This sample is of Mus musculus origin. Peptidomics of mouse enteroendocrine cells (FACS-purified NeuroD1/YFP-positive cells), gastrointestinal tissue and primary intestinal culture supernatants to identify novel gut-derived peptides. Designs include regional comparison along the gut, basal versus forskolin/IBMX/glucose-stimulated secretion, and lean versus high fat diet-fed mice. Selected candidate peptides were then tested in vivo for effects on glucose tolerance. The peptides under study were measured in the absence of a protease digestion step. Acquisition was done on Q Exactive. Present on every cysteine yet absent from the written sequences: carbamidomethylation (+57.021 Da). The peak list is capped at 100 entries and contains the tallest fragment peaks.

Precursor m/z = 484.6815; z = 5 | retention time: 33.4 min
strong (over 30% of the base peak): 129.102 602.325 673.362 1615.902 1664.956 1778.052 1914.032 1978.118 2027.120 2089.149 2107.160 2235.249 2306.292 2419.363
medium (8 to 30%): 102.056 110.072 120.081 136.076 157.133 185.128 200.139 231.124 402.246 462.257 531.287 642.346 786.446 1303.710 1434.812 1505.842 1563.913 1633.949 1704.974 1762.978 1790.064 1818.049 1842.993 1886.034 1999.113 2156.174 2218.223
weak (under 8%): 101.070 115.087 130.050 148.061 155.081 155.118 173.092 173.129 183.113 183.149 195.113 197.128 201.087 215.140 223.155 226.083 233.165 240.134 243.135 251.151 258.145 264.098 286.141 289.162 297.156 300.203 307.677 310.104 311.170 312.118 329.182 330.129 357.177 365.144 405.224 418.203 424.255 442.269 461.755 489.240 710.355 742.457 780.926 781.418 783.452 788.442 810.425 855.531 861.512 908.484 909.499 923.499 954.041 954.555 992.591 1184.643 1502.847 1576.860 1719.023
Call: LAKEAELTKVREKHLAAENRL
P(correct): 99%
Close rivals: none close
Modifications: none
Chemical formula: C105H183N33O32
Error: +0.2 ppm
Matched intensity: 59%
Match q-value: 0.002
Protein: Myosin-9 (Myh9, Q8VDD5)
Position in protein: 848-868
Taxon: Mus musculus
Measured neutral mass: 2418.371 Da
Residues whose order the peaks leave open: K9-K13, N19-L21
Annotated peaks:
  102.056 E immonium
  110.072 H immonium
  157.133 a2
  173.092 int. EA-CO
  185.128 b2
  197.128 int. LT-H2O
  200.139 int. AK
  201.087 int. EA
  215.140 int. LT
  223.155 int. HL-CO
  240.134 int. KE-H2O
  243.135 int. EL
  251.151 int. HL
  258.145 int. KE
  311.170 int. AKE-H2O
  312.118 int. EAE-H2O
  329.182 int. AKE
  330.129 int. EAE
  402.246 y3
  424.255 b4-H2O
  442.269 b4
  462.257 y8(2+)
  531.287 y4
  602.325 y5
  642.346 b6
  673.362 y6
  786.446 y7
  923.499 y8
  954.041 y16(2+)
  1563.913 y13
  1633.949 b14
  1664.956 y14
  1778.052 y15
  1790.064 a16
  1818.049 b16
  1978.118 y17
  2089.149 y18-H2O
  2107.160 y18
  2218.223 y19-NH3
  2235.249 y19
  2306.292 y20
  2419.363 p